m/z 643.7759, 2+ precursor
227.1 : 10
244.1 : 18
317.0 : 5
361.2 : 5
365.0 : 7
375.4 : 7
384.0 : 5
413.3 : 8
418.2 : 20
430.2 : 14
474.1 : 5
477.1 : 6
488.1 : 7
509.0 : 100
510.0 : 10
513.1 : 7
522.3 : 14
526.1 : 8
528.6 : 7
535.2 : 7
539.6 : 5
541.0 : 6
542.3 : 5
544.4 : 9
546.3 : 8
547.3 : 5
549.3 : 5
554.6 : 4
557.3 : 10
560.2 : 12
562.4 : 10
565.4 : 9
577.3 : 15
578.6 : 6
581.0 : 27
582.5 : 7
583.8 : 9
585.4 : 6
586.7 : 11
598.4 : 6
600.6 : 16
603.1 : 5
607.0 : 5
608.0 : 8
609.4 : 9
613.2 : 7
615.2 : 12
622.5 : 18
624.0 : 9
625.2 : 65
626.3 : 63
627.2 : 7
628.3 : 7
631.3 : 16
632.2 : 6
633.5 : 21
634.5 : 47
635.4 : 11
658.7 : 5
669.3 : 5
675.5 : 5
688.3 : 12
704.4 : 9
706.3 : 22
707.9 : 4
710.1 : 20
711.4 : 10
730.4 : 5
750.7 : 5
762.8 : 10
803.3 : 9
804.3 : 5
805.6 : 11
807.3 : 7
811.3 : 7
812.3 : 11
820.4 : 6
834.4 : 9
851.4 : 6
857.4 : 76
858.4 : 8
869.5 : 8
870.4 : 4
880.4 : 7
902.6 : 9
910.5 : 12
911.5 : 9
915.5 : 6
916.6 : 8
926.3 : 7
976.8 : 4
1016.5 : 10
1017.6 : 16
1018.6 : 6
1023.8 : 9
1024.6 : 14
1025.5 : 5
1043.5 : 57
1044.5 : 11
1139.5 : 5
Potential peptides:
  DQWFEYGGER (very high, 99%)
Chemical formula: C58H75N15O19
Monoisotopic mass: 1285.5364 Da
Precursor error: +0.7 ppm
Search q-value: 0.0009
Protein match: Phosphoadenosine phosphosulphate reductase domain-containing protein (KP509_13G069400, A0A8T2TIT6)
Position in protein: 299-308
Species: Ceratopteris richardii
Neutral mass: 1285.537 Da
Order not shown by the fragments: D1-Q2, G8-R10
Peaks accounted for:
m/z 361.2: y3
m/z 418.2: y4
m/z 581.0: y5
m/z 710.1: y6
m/z 857.4: y7
m/z 1043.5: y8
m/z 522.3: y8^2+
m/z 244.1: b2
m/z 430.2: b3
m/z 577.3: b4
m/z 706.3: b5
m/z 869.5: b6
m/z 926.3: b7
m/z 227.1: b2-NH3
m/z 560.2: b4-NH3
m/z 688.3: b5-H2O
m/z 851.4: b6-H2O
m/z 549.3: a4
m/z 634.5: parent-H2O^2+
m/z 858.4: y7 iso1
m/z 870.4: b6 iso1
m/z 1044.5: y8 iso1

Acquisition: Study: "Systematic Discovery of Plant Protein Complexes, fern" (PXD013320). Sample: Ceratopteris richardii. Native protein complexes of fern (Ceratopteris richardii) frond extract were separated by size exclusion chromatography to profile co-fractionating proteins. Runs are consecutive fractions of a single separation, with no treatment comparison. Sample details: run type: fraction series; material: frond extract; extract: native extract, size exclusion chromatography. The protein sample was treated with trypsin for digestion. The data come from Orbitrap Fusion. Fragments were measured at unit resolution, so match them within 0.5 m/z.